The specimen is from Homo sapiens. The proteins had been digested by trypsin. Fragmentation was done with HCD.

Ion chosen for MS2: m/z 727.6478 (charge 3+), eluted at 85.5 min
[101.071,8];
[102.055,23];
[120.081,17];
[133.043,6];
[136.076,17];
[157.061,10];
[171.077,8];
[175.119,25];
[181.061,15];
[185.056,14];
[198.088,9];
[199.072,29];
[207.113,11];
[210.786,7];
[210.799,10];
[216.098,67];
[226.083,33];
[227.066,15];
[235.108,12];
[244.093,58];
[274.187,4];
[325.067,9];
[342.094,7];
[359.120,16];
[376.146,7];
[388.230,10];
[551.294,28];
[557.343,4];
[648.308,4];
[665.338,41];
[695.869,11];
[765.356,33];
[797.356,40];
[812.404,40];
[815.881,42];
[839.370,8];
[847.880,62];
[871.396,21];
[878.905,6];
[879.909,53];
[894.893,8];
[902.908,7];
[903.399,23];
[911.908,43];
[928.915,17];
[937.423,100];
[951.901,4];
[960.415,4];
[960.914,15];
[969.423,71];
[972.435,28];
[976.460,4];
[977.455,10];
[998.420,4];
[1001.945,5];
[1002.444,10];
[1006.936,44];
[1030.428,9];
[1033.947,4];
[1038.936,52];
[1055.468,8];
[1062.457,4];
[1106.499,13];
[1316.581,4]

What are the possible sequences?
NEDQTGRFNM(ox)C(cam)FNYNVR
Match confidence: confident
Alternatives: n/a

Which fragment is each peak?
ion	m/z
y15-64^2	937.423
y15^2	969.423
a2	216.098
y13^2	847.880
b2	244.093
y14-64^2	879.909
y14^2	911.908
y13-64^2	815.881
y5	665.338
y12^2	797.356
y6	812.404
b2-18	226.083
y12-64^2	765.356
y4	551.294
y7	972.435
y1	175.119
y14-17^2	903.399
immonium E	102.055
immonium F	120.081
immonium Y	136.076
b3	359.120
y15-17^2	960.914
b2-17	227.066
y16-64^2 13C	1002.444
y3	388.230
y8-64	1055.468
y13-17^2	839.370
immonium Q	101.071
y14-18^2	902.908
b3-17	342.094
immonium C(cam)	133.043
y16-64^2	1001.945
y15-18^2	960.415
y16^2	1033.947
y5-17	648.308
y2	274.187
b9	1062.457
y10-64	1316.581

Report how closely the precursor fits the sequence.
By calculation the m/z is 727.6461, which means an error of +2.4 ppm.

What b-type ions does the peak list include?
b2, b3 and b9.

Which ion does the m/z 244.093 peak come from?
The signal at m/z 244.093 corresponds to b2, namely the first 2 residues (NE), charge 1+.

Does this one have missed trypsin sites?
Yes, 1: after R7.